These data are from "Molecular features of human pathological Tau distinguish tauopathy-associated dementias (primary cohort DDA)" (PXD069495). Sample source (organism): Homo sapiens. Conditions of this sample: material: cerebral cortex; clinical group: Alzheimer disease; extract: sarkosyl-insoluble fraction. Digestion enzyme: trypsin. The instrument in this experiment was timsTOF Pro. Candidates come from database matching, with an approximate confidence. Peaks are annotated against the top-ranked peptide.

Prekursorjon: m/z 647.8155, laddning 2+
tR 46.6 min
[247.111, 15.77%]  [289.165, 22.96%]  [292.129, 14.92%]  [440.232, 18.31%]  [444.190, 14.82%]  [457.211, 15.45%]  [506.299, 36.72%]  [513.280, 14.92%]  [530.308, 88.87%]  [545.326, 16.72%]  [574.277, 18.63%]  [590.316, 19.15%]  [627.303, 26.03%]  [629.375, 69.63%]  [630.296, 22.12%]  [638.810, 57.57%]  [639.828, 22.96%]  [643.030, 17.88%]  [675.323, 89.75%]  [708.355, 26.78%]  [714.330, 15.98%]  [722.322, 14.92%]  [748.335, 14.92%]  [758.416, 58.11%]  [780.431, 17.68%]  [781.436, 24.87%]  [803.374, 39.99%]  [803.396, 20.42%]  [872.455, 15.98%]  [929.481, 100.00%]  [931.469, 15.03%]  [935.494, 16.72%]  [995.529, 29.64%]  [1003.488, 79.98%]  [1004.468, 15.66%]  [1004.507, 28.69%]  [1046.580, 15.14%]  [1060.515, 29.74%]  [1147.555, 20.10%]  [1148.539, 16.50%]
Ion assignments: [(289.165, "y2"), (513.280, "y4-NH3"), (530.308, "y4"), (574.277, "y10(2+)"), (629.375, "y5"), (638.810, "precursor-H2O(2+)"), (758.416, "y6"), (872.455, "y7"), (929.481, "y8"), (1060.515, "y9"), (1147.555, "y10")]
Peptide: FSMGNEVLQNR (secure, 99%)
Calculated mass: 1293.6136 Da; Error: +2.2 ppm; Intensity explained: 41%; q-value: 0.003; Measured neutral mass: 1293.616 Da; Peptide ends: one end was not made by the enzyme